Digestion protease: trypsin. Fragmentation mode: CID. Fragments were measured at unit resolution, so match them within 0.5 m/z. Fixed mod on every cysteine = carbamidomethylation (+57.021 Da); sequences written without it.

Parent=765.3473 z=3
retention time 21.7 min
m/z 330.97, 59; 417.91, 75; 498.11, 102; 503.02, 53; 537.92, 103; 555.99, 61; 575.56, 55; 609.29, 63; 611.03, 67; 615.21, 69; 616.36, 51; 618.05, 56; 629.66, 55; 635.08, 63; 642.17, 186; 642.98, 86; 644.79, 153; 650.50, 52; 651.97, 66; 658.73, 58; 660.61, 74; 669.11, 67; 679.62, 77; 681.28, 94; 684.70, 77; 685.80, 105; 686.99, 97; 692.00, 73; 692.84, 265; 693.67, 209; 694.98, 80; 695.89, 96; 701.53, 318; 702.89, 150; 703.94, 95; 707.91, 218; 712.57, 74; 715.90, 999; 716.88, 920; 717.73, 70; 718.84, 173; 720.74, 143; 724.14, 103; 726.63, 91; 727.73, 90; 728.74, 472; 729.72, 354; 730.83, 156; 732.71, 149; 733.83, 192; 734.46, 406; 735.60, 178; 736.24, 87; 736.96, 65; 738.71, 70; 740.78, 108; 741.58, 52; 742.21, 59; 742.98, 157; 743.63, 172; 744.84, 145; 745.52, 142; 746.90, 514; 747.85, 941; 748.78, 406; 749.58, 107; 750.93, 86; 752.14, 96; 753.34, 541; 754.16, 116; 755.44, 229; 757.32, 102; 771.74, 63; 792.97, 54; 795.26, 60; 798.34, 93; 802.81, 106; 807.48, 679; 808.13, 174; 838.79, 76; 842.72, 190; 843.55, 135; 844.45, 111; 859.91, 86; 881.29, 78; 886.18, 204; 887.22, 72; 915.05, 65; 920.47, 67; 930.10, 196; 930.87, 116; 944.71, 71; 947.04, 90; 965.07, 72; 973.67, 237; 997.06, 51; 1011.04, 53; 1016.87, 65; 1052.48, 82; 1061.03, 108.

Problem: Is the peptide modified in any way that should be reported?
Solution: None to report.

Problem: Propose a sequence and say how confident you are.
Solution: SSSSSSSAASATNSSPAAAATSNHR
Conf.: 0.99
Other possibilities: none found

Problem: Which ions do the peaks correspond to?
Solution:
681.28 b8+
692.84 y14++
728.74 y15++
734.46 b17++
807.48 y17++
930.10 y20++
973.67 y21++

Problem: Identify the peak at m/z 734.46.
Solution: Identity of m/z 734.46: b17++ - the first 17 residues (SSSSSSSAASATNSSPA), charge 2+.

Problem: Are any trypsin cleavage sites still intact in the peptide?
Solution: No site was missed.